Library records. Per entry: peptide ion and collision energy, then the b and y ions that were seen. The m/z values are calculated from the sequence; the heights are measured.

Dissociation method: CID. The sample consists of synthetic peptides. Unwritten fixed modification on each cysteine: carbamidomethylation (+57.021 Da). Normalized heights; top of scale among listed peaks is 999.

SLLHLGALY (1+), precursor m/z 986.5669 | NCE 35
423.224 30 y(4)
451.266 100 b(4)
536.308 90 y(5)
564.350 240 b(5)
621.372 110 b(6)
673.367 160 y(6)
692.409 589 b(7)
786.451 60 y(7)
805.493 999 b(8)

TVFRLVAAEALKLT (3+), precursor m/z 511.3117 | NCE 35
201.123 80 b(2)
233.150 40 y(2)
252.650 10 b(4)++
309.192 20 b(5)++
337.708 30 y(6)++
358.726 110 b(6)++
361.245 130 y(3)
373.226 70 y(7)++
394.245 100 b(7)++
408.745 90 y(8)++
429.763 140 b(8)++
458.279 40 y(9)++
474.329 220 y(4)
494.285 470 b(9)++
504.293 40 b(4)
529.803 220 b(10)++
545.366 200 y(5)
586.345 110 b(11)++
592.872 30 y(11)++
617.377 20 b(5)
650.393 260 b(12)++
666.406 450 y(12)++
674.408 230 y(6)
706.935 999 b(13)++
715.940 20 y(13)++
716.445 130 b(6)
745.445 70 y(7)
787.482 110 b(7)
816.483 70 y(8)
858.520 50 b(8)
987.562 10 b(9)
1171.683 30 b(11)

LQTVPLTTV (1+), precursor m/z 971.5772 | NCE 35
320.182 20 y(3)
442.266 20 b(4)
530.318 999 y(5)
629.387 40 y(6)
652.403 40 b(6)
730.435 40 y(7)
753.451 70 b(7)
854.498 60 b(8)

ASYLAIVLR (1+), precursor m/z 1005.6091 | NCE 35
322.140 68 b(3)
387.271 91 y(3)
435.224 409 b(4)
500.355 159 y(4)
506.261 999 b(5)
571.393 136 y(5)
619.345 840 b(6)
684.477 182 y(6)
718.413 522 b(7)
831.497 114 b(8)
847.540 340 y(7)
934.572 114 y(8)

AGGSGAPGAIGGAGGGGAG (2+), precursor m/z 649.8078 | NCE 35
330.141 10 b(5)
375.162 40 y(6)
401.178 270 b(6)
446.199 10 y(7)
503.221 70 y(8)
555.252 20 b(8)
560.242 480 y(9)
626.289 200 b(9)
673.326 230 y(10)
739.373 450 b(10)
744.363 20 y(11)
796.395 70 b(11)
801.385 10 y(12)
853.416 20 b(12)
898.438 999 y(13)
924.453 90 b(13)
969.475 20 y(14)
981.475 20 b(14)
1026.496 20 y(15)
1038.496 20 b(15)
1095.518 20 b(16)
1152.539 30 b(17)

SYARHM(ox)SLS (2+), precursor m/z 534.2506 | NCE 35
251.103 30 b(2)
306.166 70 y(3)
322.140 60 b(3)
373.684 10 y(6)++
381.671 110 b(6)++
409.203 80 y(7)++
425.187 390 b(7)++
453.201 50 y(4)
478.241 70 b(4)
481.729 999 b(8)++
490.735 130 y(8)++
590.260 60 y(5)
615.300 90 b(5)
746.361 280 y(6)
762.335 100 b(6)
817.398 100 y(7)
849.367 30 b(7)
962.451 30 b(8)